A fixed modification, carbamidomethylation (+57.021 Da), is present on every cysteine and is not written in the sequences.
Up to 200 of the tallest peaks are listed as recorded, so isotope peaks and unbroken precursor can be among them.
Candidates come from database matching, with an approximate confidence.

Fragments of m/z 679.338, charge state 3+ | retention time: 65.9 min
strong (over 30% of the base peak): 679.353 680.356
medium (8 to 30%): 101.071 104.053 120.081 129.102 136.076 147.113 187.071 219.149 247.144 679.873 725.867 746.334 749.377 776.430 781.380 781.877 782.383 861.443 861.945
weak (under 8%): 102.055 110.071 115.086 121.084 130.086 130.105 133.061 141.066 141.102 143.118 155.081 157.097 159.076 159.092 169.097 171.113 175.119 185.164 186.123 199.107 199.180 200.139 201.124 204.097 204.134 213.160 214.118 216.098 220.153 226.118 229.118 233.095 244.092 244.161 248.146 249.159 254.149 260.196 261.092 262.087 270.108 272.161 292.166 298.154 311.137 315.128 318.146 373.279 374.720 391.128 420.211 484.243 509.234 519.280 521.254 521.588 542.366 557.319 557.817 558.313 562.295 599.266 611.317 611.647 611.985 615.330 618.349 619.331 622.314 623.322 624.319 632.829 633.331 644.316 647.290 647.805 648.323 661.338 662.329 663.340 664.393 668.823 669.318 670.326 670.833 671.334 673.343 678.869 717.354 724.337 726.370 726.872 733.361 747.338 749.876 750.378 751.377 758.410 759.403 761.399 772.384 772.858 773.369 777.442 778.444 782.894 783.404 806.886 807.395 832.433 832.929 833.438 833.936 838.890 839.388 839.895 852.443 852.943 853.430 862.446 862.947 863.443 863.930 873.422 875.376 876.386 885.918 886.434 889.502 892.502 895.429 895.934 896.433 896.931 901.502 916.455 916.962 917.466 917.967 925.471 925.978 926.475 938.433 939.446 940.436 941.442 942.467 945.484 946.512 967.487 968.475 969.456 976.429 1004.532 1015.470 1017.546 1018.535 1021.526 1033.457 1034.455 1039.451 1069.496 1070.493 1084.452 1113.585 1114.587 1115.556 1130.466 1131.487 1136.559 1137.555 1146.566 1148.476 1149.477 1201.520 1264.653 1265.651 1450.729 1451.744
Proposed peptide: ADQGTIWKDENNYQIIK - 0.99
Mods: none
Elemental formula: C90H138N24O30
Matched intensity: 23%
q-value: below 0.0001
Protein match: Phospholipase (DWX27_04660, A0A3E4L280)
Position in protein: 261-277
Organism: Bacteroides intestinalis
Precursor neutral mass: 2034.992 Da
Marked peaks:
| m/z | ion |
|---|---|
| 101.071 | immonium Q |
| 102.055 | immonium E |
| 129.102 | y1-H2O |
| 130.086 | y1-NH3 |
| 130.105 | y1-H2O iso1 |
| 136.076 | immonium Y |
| 147.113 | y1 |
| 159.076 | a2 |
| 159.092 | immonium W |
| 187.071 | b2 |
| 254.149 | internal GTI-H2O |
| 260.196 | y2 |
| 272.161 | internal GTI |
| 315.128 | b3 |
| 373.279 | y3 |
| 624.319 | y10-NH3(2+) |
| 632.829 | y10(2+) |
| 633.331 | y10(2+) iso1 |
| 664.393 | y5 |
| 673.343 | precursor-H2O(3+) |
| 717.354 | y11-NH3(2+) |
| 725.867 | y11(2+) |
| 726.370 | y11(2+) iso1 |
| 726.872 | y11(2+) iso2 |
| 852.443 | y14-H2O(2+) |
| 852.943 | y14-NH3(2+) |
| 861.443 | y14(2+) |
| 861.945 | y14(2+) iso1 |
| 862.446 | y14(2+) iso2 |
| 862.947 | y14(2+) iso3 |
| 916.455 | y15-H2O(2+) |
| 916.962 | y15-NH3(2+) |
| 917.466 | y15-NH3(2+) iso1 |
| 917.967 | y15-NH3(2+) iso2 |
| 925.471 | y15(2+) |
| 925.978 | y15(2+) iso1 |
| 926.475 | y15(2+) iso2 |
| 1015.470 | b9 |
| 1021.526 | y8 |
| 1136.559 | y9 |
| 1137.555 | y9 iso1 |
| 1264.653 | y10 |
| 1265.651 | y10 iso1 |
| 1450.729 | y11 |
| 1451.744 | y11 iso1 |

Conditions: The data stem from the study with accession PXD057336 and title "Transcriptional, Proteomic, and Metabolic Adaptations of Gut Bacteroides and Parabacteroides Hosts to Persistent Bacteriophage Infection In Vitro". Peptides were generated by digestion with trypsin. For these measurements the instrument was Orbitrap Exploris 480 and fragmentation was done by HCD.